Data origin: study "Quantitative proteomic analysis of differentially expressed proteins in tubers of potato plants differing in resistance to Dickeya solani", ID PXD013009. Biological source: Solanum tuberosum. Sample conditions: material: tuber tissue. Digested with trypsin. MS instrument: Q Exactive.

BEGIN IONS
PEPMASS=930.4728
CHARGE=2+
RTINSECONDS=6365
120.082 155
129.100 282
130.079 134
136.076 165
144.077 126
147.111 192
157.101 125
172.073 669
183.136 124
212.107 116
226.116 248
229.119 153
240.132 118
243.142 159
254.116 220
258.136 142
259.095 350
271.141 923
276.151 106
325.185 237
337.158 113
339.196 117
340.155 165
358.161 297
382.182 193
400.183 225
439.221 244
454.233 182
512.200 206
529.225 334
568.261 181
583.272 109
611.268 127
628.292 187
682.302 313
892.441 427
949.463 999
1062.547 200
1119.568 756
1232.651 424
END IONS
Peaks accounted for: 147.111 [y1 +K], 439.221 [y3 +YE], 568.261 [y4 +E], 682.302 [y5 +N], 892.441 [y7 +PL], 949.463 [y8 +G], 1062.547 [y9 +L], 1119.568 [y10 +G], 1232.651 [y11 +L], 172.073 [b2 +NG], 271.141 [b3 +V], 400.183 [b4 +E], 529.225 [b5 +E], 628.292 [b6 +V], 254.116 [b3-NH3], 512.200 [b5-NH3], 611.268 [b6-NH3], 144.077 [a2], 243.142 [a3], 229.119 [internal VE], 259.095 [internal EE], 325.185 [internal PLN], 358.161 [internal VEE], 454.233 [internal PLNE], 136.076 [Imm-Y]
Best match: NGVEEVLGLGPLNEYEK (99%)
Monoisotopic mass: 1858.9313 Da
Precursor mass error: -0.1 ppm
Protein: Malate dehydrogenase (mMDH, Q8L6B7)
Protein positions: 306-322
Taxon: Solanum tuberosum